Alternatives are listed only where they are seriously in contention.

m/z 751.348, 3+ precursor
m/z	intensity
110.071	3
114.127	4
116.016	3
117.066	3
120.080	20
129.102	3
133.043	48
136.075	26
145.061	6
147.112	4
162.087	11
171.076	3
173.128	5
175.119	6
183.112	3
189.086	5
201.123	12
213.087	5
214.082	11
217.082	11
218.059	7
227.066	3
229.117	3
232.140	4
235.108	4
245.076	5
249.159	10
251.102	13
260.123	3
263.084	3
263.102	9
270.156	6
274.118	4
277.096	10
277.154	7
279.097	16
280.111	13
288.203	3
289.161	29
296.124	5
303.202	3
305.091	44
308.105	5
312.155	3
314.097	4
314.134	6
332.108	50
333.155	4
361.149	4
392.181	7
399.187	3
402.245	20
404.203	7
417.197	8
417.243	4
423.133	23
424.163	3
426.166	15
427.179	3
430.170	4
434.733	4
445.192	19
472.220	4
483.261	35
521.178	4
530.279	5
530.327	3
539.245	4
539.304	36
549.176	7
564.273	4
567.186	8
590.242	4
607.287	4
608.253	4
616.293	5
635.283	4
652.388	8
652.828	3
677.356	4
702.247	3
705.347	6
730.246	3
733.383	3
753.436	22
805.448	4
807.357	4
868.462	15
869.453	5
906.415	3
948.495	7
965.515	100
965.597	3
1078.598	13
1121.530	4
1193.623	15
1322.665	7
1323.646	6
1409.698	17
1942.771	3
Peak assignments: 175.119 y1, 232.140 y2, 289.161 y3, 402.245 y4, 539.304 y5, 270.156 y5^2+, 652.388 y6, 753.436 y7, 868.462 y8, 434.733 y8^2+, 965.515 y9, 483.261 y9^2+, 1078.598 y10, 1193.623 y11, 1322.665 y12, 1409.698 y13, 705.347 y13^2+, 145.061 b2, 305.091 b3, 567.186 b5, 730.246 b6, 948.495 y9-NH3, 652.828 y12-H2O^2+, 549.176 b5-H2O, 117.066 a2, 277.096 a3, 173.128 LS-CO internal, 183.112 LS-H2O internal, 189.086 SE-CO internal, 201.123 LS internal, 213.087 PD internal, 217.082 SE internal, 218.059 GC[Carbamidomethyl] internal, 227.066 ED-H2O internal, 229.117 DL internal, 235.108 FD-CO internal, 245.076 ED internal, 249.159 YL-CO internal, 251.102 DY-CO internal, 263.102 FD internal, 277.154 YL internal, 279.097 DY internal, 280.111 C[Carbamidomethyl]F-CO internal, 296.124 PDT-H2O internal, 308.105 C[Carbamidomethyl]F internal, 314.097 SED-H2O internal, 314.134 PDT internal, 332.108 SED internal, 392.181 DYL internal, 423.133 C[Carbamidomethyl]FD internal, 426.166 FDY internal, 445.192 LSED internal, 539.245 FDYL internal, 564.273 PDTIH internal, 677.356 PDTIHI internal, 110.071 imm. H, 120.080 imm. F, 133.043 imm. C(cam), 136.075 imm. Y
Putative peptide: SGC[Carbamidomethyl]FDYLSEDLPDTIHIGGR
Match probability: 99%
Elemental formula: C97H146N26O34S
Share of listed intensity explained: 82%
Bonds covered: 17 of 19
Protein: Death-inducer obliterator 1 (DIDO1, Q9BTC0)
Protein's organism: Homo sapiens

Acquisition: This one is from Homo sapiens. Which fragmentation method? HCD.